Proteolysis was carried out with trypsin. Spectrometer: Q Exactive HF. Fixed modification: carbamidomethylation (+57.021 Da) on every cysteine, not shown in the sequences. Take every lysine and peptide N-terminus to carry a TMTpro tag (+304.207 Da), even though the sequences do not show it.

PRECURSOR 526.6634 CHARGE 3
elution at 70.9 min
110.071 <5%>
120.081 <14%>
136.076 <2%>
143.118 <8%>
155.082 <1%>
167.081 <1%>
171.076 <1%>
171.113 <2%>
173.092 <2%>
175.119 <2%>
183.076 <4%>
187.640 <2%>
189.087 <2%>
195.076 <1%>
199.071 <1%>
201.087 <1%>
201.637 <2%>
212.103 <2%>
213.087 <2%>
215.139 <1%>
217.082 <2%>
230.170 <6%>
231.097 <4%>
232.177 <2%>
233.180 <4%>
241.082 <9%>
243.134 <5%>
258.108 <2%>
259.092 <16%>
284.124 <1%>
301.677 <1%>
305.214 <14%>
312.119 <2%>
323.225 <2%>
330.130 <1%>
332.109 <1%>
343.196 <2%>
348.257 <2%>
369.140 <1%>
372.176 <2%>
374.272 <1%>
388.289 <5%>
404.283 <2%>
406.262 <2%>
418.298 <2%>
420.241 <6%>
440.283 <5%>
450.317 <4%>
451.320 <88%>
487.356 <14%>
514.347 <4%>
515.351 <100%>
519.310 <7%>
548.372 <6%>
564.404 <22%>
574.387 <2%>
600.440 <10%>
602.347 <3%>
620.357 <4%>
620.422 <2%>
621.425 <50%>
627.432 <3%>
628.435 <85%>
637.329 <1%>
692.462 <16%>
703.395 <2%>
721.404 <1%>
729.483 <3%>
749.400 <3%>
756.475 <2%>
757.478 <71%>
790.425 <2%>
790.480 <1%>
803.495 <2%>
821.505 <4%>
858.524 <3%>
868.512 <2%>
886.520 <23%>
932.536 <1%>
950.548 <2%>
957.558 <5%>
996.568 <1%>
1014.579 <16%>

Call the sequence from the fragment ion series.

Precursor m/z 526.6634 at 3+ works out to 1576.968 Da neutral mass.

y-ion ladder, read starting at the C-terminus, from H2O plus a proton (19.018):
y1 451.320: +432.302 = K(+304.21)
y2 564.404: +113.084 = L/I
y3 621.425: +57.021 = G
y4 692.462: +71.037 = A
y5 821.505: +129.043 = E
y6 950.548: +129.043 = E
The last y ion falls 627.43 short of MH+, which corresponds to a gap, left open

Reading from the N-terminal end, the b series starts at a proton (1.007):
b2 515.351: +514.344 = a gap that may be L/I + P, after taking off the terminal +304.21 (this step gives no order)
b3 628.435: +113.084 = L/I
b4 757.478: +129.043 = E
b5 886.520: +129.042 = E
b6 957.558: +71.038 = A
b7 1014.579: +57.021 = G
Last b -> MH+ - H2O (whole peptide): 545.39 = a gap that may be K(+304.21) + L/I (this step gives no order)

Partial sequence: <gap 514.344>LEEAGLK. Mass does not tell L from I, so L stands for either.

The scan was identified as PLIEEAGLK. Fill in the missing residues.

514.344 Da is [TMTpro]-PL, whose residues add up to 514.344.
The peptide's calculated mass is 1576.969 Da.

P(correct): 99%
Matched peaks: 143.118 [int(GL-CO)]; 171.113 [int(GL)]; 173.092 [int(EA-CO)]; 183.076 [int(EA-H2O)]; 201.087 [int(EA)]; 215.139 [int(IE-CO)]; 231.097 [int(EE-CO)]; 241.082 [int(EE-H2O)]; 243.134 [int(IE)]; 258.108 [int(EAG)]; 259.092 [int(EE)]; 305.214 [intact tag]; 312.119 [int(EEA-H2O)]; 330.130 [int(EEA)]; 372.176 [int(IEE)]; 374.272 [a1+]; 451.320 [y1+]; 487.356 [a2+]; 515.351 [b2+]; 564.404 [y2+]; 600.440 [a3+]; 621.425 [y3+]; 628.435 [b3+]; 692.462 [y4+]; 729.483 [a4+]; 757.478 [b4+]; 803.495 [y5-H2O+]; 821.505 [y5+]; 858.524 [a5+]; 868.512 [b5-H2O+]; 886.520 [b5+]; 932.536 [y6-H2O+]; 950.548 [y6+]; 957.558 [b6+]; 996.568 [b7-H2O+]; 1014.579 [b7+]